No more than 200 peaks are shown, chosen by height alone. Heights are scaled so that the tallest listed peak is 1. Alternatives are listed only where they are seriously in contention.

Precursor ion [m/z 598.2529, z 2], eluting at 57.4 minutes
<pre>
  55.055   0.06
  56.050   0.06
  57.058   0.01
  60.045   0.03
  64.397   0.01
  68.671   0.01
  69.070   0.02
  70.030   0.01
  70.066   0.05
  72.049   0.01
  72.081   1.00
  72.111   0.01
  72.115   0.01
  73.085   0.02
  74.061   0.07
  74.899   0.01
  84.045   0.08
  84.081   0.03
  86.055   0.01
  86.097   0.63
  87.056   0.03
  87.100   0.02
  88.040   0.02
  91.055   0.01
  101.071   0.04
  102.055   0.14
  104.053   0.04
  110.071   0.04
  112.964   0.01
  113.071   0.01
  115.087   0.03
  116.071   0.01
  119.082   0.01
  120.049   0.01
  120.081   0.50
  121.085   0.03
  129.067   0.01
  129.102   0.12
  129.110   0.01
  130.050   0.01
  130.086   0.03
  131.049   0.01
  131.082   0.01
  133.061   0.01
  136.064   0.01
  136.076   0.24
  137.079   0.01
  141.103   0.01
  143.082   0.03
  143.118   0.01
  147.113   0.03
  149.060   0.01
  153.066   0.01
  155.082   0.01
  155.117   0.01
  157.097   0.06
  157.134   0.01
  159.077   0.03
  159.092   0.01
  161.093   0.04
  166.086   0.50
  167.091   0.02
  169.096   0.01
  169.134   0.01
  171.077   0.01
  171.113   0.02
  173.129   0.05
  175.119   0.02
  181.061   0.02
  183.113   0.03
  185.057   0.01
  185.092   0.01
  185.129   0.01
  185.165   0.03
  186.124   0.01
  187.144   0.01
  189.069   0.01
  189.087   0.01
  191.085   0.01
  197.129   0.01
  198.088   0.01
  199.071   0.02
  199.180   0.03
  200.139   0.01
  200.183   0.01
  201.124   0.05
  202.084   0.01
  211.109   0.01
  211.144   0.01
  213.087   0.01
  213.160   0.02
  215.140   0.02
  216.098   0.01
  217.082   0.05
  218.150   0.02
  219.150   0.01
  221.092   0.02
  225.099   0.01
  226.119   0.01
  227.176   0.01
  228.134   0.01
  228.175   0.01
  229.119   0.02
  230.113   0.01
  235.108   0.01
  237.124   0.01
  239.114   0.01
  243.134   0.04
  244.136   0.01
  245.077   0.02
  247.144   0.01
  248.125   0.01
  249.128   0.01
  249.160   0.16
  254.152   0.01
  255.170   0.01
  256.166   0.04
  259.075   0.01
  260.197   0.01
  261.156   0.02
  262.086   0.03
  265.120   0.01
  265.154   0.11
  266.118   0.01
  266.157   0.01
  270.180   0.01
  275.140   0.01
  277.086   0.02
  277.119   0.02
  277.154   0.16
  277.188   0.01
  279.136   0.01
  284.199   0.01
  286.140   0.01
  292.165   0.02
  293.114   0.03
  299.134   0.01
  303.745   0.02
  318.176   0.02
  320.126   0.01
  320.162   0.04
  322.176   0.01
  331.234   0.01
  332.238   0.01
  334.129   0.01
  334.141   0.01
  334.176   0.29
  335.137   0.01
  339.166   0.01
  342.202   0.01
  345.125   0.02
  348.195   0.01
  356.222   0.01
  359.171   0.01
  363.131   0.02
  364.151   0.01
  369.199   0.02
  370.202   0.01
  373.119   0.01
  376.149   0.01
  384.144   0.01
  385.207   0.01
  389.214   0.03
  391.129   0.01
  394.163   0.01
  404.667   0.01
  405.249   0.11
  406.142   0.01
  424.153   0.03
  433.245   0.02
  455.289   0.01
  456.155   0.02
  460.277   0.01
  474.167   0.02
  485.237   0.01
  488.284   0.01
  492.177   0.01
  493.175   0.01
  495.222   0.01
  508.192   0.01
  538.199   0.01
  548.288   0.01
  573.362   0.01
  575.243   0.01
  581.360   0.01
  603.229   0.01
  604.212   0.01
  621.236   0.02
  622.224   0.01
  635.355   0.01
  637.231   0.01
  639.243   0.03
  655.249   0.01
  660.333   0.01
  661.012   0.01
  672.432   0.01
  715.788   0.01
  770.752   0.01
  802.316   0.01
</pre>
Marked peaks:
166.086 → y_1 +F
265.154 → y_2 +V
277.119 → b_2 +FE
424.153 → b_3 +M[Oxidation]
538.199 → b_4 +N
639.243 → b_5 +T
247.144 → y_2-H2O
406.142 → b_3-H2O
575.243 → b_5-CH4SO
621.236 → b_5-H2O
198.088 → int NT-H2O
201.124 → int EV-CO
211.109 → int EV-H2O
216.098 → int NT
229.119 → int EV
237.124 → int TY-CO
259.075 → int EM[Oxidation]-H2O
262.086 → int M[Oxidation]N
265.120 → int TY
277.086 → int EM[Oxidation]
293.114 → int YE
345.125 → int M[Oxidation]NT-H2O
363.131 → int M[Oxidation]NT
373.119 → int EM[Oxidation]N-H2O
376.149 → int TYE-H2O
391.129 → int EM[Oxidation]N
394.163 → int TYE
492.177 → int EM[Oxidation]NT
72.081 → Imm-V
74.061 → Imm-T
84.045 → Imm-E-H2O
87.056 → Imm-N
102.055 → Imm-E
104.053 → Imm-M
120.081 → Imm-F
136.076 → Imm-Y
73.085 → Imm-V M+1
121.085 → Imm-F M+1
137.079 → Imm-Y M+1
167.091 → y_1 M+1
266.157 → y_2 M+1
Peptide: FEM[Oxidation]NTYEVF
Certainty: tentative
Also possible: nothing close

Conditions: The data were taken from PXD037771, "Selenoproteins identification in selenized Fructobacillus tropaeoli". The sample material stems from Fructobacillus tropaeoli. Sample details: strain: CRL 2034; material: cell-free extract; medium: MRSf; time: 24 h growth; extract: size-exclusion chromatography selenium peak fraction, trypsin digest. Cleavage enzyme: trypsin. Instrument: Q Exactive HF (fragmentation by HCD).